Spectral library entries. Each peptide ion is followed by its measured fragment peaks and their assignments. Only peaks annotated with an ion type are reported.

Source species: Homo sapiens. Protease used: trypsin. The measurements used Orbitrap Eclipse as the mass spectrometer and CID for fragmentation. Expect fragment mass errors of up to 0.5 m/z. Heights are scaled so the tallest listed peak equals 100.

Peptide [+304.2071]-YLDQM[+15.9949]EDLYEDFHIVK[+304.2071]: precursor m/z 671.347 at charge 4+
451.36 91 y1
550.54 56 y2
696.38 25 b3
734.61 49 y9 2+
746.49 23 b9 2+
792.06 100 y10 2+
824.48 29 b4
856.62 84 y11 2+
929.89 21 y12 2+
Certainty: 0.99

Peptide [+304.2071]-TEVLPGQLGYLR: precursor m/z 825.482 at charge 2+
451.32 17 y3
535.31 21 b2
634.41 43 b3
719.42 11 a4
747.44 93 b4
748.40 20 b4 M+1
903.53 100 y8
904.54 21 y8 M+1
1016.61 39 y9
1029.57 11 b7
1115.70 30 y10
1244.68 24 y11
1345.74 10 b10-NH3
Certainty: 0.99

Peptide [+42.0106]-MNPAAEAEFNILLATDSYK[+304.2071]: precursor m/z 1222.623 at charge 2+
451.27 23 y1
614.37 15 y2
656.22 14 b6
701.45 28 y3
816.48 38 y4
856.40 21 b8
917.47 83 y5
918.46 11 y5 M+1
970.49 21 y6-H2O
988.54 100 y6
989.61 13 y6 M+1
1003.44 19 b9
1079.22 11 y17 2+
1083.59 14 y7-H2O
1101.65 47 y7
1102.57 15 y7 M+1
1196.64 10 y8-H2O
1230.55 40 b11
1231.57 17 b11 M+1
1327.94 15 y9
1343.66 69 b12
1344.68 17 b12 M+1
1441.82 18 y10
1456.68 66 b13
1457.70 23 b13 M+1
1527.77 60 b14
1528.78 20 b14 M+1
1588.92 13 y11
1628.92 15 b15
1718.07 12 y12
1830.92 13 b17
1975.98 19 b18-H2O
Certainty: 0.99